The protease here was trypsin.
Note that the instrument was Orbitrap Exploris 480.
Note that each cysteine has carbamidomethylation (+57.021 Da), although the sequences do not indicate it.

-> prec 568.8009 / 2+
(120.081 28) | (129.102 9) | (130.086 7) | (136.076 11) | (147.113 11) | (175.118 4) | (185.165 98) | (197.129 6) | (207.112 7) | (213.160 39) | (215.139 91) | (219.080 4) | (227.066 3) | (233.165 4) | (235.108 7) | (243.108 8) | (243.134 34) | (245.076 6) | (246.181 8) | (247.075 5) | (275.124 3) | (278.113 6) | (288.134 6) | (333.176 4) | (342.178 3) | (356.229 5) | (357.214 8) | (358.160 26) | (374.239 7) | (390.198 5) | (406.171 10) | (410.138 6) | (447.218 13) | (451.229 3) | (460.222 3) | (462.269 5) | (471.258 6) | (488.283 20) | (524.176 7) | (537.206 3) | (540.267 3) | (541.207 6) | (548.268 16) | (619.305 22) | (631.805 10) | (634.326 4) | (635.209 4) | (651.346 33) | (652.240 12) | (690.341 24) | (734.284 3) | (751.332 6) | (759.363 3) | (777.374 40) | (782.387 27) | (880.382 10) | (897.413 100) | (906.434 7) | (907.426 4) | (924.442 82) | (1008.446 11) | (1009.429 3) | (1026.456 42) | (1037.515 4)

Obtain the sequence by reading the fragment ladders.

The precursor's neutral mass is 1135.587 Da, given m/z 568.8009 and charge 2+.

Beginning at water plus a proton (19.018), read the y ions from the C-terminus:
y1 147.113: +128.095 = K
y? 333.176: +186.063 = a gap that could be W, or A + D, or E + G
y? 390.198: +57.022 = G
y? 447.218: +57.020 = G
y? 548.268: +101.050 = T
y? 619.305: +71.037 = A
y? 690.341: +71.036 = A
y? 777.374: +87.033 = S
y? 924.442: +147.068 = F
End of the y ladder to MH+: 212.15 = a gap that could be L/I + V

Partial sequence: [212.15 Da]FSAATGG[186.063 Da]K.

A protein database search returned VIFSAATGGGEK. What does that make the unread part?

VI accounts for the 212.15 gap (calc. 212.152).
GE accounts for the 186.063 gap (calc. 186.064).
Total: 1135.587 Da calculated, 1135.587 Da from the precursor.

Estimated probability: 99%
Annotated peaks:
120.081 → imm F
129.102 → y1-H2O+
130.086 → y1-NH3+
147.113 → y1+
185.165 → a2+
207.112 → int. FS-CO
213.160 → b2+
235.108 → int. FS
333.176 → y3+
390.198 → y4+
447.218 → y5+
548.268 → y6+
619.305 → y7+
690.341 → y8+
759.363 → y9-H2O+
777.374 → y9+
906.434 → y10-H2O+
924.442 → y10+